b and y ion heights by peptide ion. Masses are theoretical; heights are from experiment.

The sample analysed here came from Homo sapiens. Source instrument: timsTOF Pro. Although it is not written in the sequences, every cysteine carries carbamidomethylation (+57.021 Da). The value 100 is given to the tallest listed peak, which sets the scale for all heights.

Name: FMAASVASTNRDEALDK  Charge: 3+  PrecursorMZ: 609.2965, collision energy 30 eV
> Peak: 279.116 / 58 = b2
> Peak: 574.781 / 94 = y10++
> Peak: 575.304 / 50 = y5
> Peak: 610.299 / 55 = y11++
> Peak: 659.833 / 78 = y12++
> Peak: 703.350 / 70 = y13++
> Peak: 738.868 / 100 = y14++
> Peak: 774.387 / 70 = y15++
> Peak: 839.907 / 99 = y16++
> Peak: 840.388 / 60 = b16++
> Peak: 1061.522 / 6 = y9
> Peak: 1148.554 / 43 = y10
> Peak: 1219.591 / 36 = y11

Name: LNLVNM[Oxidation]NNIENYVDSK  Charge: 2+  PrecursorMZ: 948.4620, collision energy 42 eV
> Peak: 341.218 / 54 = b3
> Peak: 440.287 / 100 = b4
> Peak: 448.240 / 46 = y4
> Peak: 554.330 / 33 = b5
> Peak: 725.346 / 59 = y6
> Peak: 854.389 / 20 = y7
> Peak: 929.451 / 49 = b8
> Peak: 967.473 / 76 = y8
> Peak: 1555.706 / 18 = y13

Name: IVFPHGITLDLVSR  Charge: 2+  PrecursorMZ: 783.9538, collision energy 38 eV
> Peak: 474.303 / 100 = y4
> Peak: 594.340 / 33 = b5
> Peak: 651.361 / 51 = b6
> Peak: 803.462 / 46 = y7
> Peak: 916.546 / 35 = y8
> Peak: 973.568 / 40 = y9
> Peak: 1093.604 / 54 = b10
> Peak: 1207.679 / 27 = y11

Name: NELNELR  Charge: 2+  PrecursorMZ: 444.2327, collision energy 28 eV
> Peak: 288.203 / 29 = y2
> Peak: 357.177 / 21 = b3
> Peak: 417.246 / 63 = y3
> Peak: 471.220 / 14 = b4
> Peak: 644.373 / 100 = y5
> Peak: 773.415 / 29 = y6

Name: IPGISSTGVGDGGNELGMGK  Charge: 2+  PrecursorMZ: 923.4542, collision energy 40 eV
> Peak: 392.196 / 46 = y4
> Peak: 713.383 / 86 = b8
> Peak: 748.366 / 100 = y7
> Peak: 812.451 / 81 = b9
> Peak: 862.409 / 55 = y9
> Peak: 869.473 / 67 = b10
> Peak: 984.500 / 66 = b11
> Peak: 1034.457 / 51 = y11
> Peak: 1041.521 / 63 = b12
> Peak: 1133.526 / 80 = y12
> Peak: 1291.595 / 69 = y14
> Peak: 1378.627 / 42 = y15

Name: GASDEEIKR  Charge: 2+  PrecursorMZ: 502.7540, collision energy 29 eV
> Peak: 303.214 / 54 = y2
> Peak: 416.298 / 84 = y3
> Peak: 545.341 / 75 = y4
> Peak: 589.210 / 48 = b6
> Peak: 674.383 / 100 = y5
> Peak: 702.294 / 75 = b7
> Peak: 789.410 / 97 = y6
> Peak: 876.442 / 73 = y7

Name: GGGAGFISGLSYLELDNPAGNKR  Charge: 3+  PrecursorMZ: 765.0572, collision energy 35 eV
> Peak: 447.199 / 92 = b6
> Peak: 545.315 / 63 = y5
> Peak: 642.368 / 53 = y6
> Peak: 695.360 / 53 = y12++
> Peak: 756.411 / 44 = y7
> Peak: 795.418 / 64 = y14++
> Peak: 823.928 / 100 = y15++
> Peak: 867.444 / 77 = y16++
> Peak: 871.438 / 31 = y8
> Peak: 904.452 / 23 = b11
> Peak: 923.987 / 66 = y17++
> Peak: 984.522 / 31 = y9
> Peak: 1026.031 / 85 = y19++
> Peak: 1113.565 / 17 = y10
> Peak: 1226.649 / 39 = y11

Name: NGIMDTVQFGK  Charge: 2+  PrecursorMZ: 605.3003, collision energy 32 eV
> Peak: 285.156 / 63 = b3
> Peak: 351.203 / 39 = y3
> Peak: 479.261 / 30 = y4
> Peak: 578.330 / 35 = y5
> Peak: 679.377 / 33 = y6
> Peak: 731.339 / 18 = b7
> Peak: 794.404 / 100 = y7
> Peak: 925.445 / 69 = y8
> Peak: 1038.529 / 24 = y9
> Peak: 1063.488 / 16 = b10
> Peak: 1095.550 / 23 = y10

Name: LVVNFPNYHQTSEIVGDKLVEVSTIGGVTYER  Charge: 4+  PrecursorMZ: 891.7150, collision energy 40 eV
> Peak: 213.160 / 9 = b2
> Peak: 234.116 / 9 = y3++
> Peak: 304.162 / 5 = y2
> Peak: 312.228 / 14 = b3
> Peak: 426.271 / 3 = b4
> Peak: 447.738 / 13 = y8++
> Peak: 467.225 / 6 = y3
> Peak: 498.261 / 5 = y9++
> Peak: 541.777 / 4 = y10++
> Peak: 542.782 / 5 = b9++
> Peak: 568.273 / 34 = y4
> Peak: 573.340 / 15 = b5
> Peak: 606.812 / 5 = b10++
> Peak: 657.336 / 7 = b11++
> Peak: 667.341 / 9 = y5
> Peak: 670.392 / 3 = b6
> Peak: 700.852 / 13 = b12++
> Peak: 724.362 / 24 = y6
> Peak: 765.373 / 4 = b13++
> Peak: 781.384 / 100 = y7
> Peak: 784.435 / 4 = b7
> Peak: 821.915 / 3 = b14++
> Peak: 825.957 / 5 = y15++
> Peak: 871.449 / 5 = b15++
> Peak: 883.470 / 6 = y16++
> Peak: 894.468 / 26 = y8
> Peak: 899.960 / 5 = b16++
> Peak: 911.981 / 6 = y17++
> Peak: 957.473 / 2 = b17++
> Peak: 961.515 / 5 = y18++
> Peak: 995.516 / 14 = y9
> Peak: 1018.057 / 6 = y19++
> Peak: 1021.521 / 1 = b18++
> Peak: 1078.063 / 2 = b19++
> Peak: 1082.548 / 16 = y10
> Peak: 1082.578 / 4 = y20++
> Peak: 1084.557 / 4 = b9
> Peak: 1126.094 / 3 = y21++
> Peak: 1127.597 / 3 = b20++
> Peak: 1176.618 / 3 = y22++
> Peak: 1181.616 / 7 = y11
> Peak: 1192.118 / 10 = b21++
> Peak: 1212.616 / 1 = b10
> Peak: 1240.648 / 3 = y23++
> Peak: 1241.652 / 3 = b22++
> Peak: 1285.168 / 7 = b23++
> Peak: 1309.177 / 6 = y24++
> Peak: 1310.659 / 7 = y12
> Peak: 1313.664 / 5 = b11
> Peak: 1335.692 / 7 = b24++
> Peak: 1390.709 / 3 = y25++
> Peak: 1409.727 / 3 = y13
> Peak: 1420.745 / 6 = b26++
> Peak: 1449.256 / 6 = b27++
> Peak: 1496.257 / 5 = y27++
> Peak: 1529.738 / 4 = b13
> Peak: 1650.906 / 3 = y15

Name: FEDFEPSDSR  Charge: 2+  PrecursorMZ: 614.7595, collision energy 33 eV
> Peak: 277.118 / 31 = b2
> Peak: 377.178 / 32 = y3
> Peak: 392.145 / 100 = b3
> Peak: 561.263 / 47 = y5
> Peak: 668.256 / 30 = b5
> Peak: 690.305 / 60 = y6
> Peak: 837.374 / 27 = y7
> Peak: 952.401 / 72 = y8
> Peak: 1081.443 / 35 = y9

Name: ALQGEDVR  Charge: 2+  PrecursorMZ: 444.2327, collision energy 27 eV
> Peak: 274.187 / 92 = y2
> Peak: 389.214 / 100 = y3
> Peak: 499.251 / 91 = b5
> Peak: 518.257 / 8 = y4
> Peak: 575.278 / 41 = y5
> Peak: 703.337 / 56 = y6

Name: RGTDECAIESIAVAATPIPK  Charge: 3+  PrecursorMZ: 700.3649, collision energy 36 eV
> Peak: 244.166 / 42 = y2
> Peak: 360.142 / 47 = b6++
> Peak: 395.661 / 76 = b7++
> Peak: 430.204 / 49 = b4
> Peak: 452.203 / 63 = b8++
> Peak: 454.302 / 46 = y4
> Peak: 516.724 / 56 = b9++
> Peak: 534.327 / 5 = y11++
> Peak: 555.350 / 47 = y5
> Peak: 559.247 / 43 = b5
> Peak: 560.240 / 98 = b10++
> Peak: 626.387 / 83 = y6
> Peak: 652.301 / 39 = b12++
> Peak: 697.424 / 78 = y7
> Peak: 701.835 / 38 = b13++
> Peak: 719.278 / 34 = b6
> Peak: 790.315 / 67 = b7
> Peak: 796.493 / 87 = y8
> Peak: 823.396 / 40 = b16++
> Peak: 867.530 / 100 = y9
> Peak: 903.399 / 47 = b8
> Peak: 980.614 / 19 = y10
> Peak: 1032.442 / 38 = b9
> Peak: 1067.646 / 26 = y11
> Peak: 1119.474 / 69 = b10
> Peak: 1196.688 / 19 = y12
> Peak: 1232.558 / 74 = b11
> Peak: 1303.595 / 18 = b12
> Peak: 1402.663 / 39 = b13
> Peak: 1645.785 / 5 = b16

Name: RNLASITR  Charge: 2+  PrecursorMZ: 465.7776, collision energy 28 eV
> Peak: 384.235 / 31 = b3
> Peak: 455.272 / 76 = b4
> Peak: 476.283 / 34 = y4
> Peak: 542.305 / 31 = b5
> Peak: 547.320 / 53 = y5
> Peak: 655.389 / 30 = b6
> Peak: 660.404 / 40 = y6
> Peak: 756.436 / 83 = b7
> Peak: 774.447 / 100 = y7